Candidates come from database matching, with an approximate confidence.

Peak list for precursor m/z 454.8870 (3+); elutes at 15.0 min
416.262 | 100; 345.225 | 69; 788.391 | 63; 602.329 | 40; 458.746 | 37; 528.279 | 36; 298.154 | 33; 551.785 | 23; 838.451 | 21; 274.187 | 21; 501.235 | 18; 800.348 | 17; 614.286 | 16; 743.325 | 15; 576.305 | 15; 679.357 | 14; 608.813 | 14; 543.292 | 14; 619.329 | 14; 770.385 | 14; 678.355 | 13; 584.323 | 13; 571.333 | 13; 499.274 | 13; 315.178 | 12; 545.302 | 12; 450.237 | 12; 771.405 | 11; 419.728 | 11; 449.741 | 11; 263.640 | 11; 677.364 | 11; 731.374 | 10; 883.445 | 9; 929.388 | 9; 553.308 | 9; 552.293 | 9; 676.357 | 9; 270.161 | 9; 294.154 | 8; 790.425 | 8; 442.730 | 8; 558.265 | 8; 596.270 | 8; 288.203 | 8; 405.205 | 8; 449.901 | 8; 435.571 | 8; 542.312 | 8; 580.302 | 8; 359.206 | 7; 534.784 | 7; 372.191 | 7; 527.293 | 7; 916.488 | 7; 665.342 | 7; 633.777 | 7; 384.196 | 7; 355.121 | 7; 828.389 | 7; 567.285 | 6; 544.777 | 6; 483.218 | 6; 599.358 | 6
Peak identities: 345.225 y3+, 416.262 y4+, 545.302 y5+, 602.329 y6+, 731.374 y7+, 788.391 y8+, 916.488 y9+, 458.746 y9++, 551.785 y10++, 527.293 y5-H2O+, 528.279 y5-NH3+, 584.323 y6-H2O+, 770.385 y8-H2O+, 449.741 y9-H2O++, 450.237 y9-NH3++, 743.325 b6-H2O+, 800.348 b7-H2O+, 929.388 b8-H2O+, 372.191 internal KGEG
Top hit: EMWKGEGEAVAR - 99%
Mass error: -0.5 ppm; Explained intensity: 51%; Bond coverage: 8 of 11; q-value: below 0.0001; From protein: Polyketide synthase (MXAN_4528, Q1D3S7); Organism: Myxococcus xanthus

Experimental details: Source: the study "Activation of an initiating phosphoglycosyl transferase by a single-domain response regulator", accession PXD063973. The analysed material came from Myxococcus xanthus DK 1622. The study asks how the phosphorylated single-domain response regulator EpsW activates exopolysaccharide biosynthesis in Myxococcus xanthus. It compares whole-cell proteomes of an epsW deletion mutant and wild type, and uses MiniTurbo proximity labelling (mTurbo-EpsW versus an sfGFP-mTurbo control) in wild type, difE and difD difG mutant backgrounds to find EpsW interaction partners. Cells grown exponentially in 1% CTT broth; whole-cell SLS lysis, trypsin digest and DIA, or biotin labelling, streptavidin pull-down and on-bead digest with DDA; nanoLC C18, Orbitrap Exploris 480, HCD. Recorded for this sample: strain: DK1622 background; material: cells. Enzyme: trypsin. Measured on Orbitrap Exploris 480 (HCD).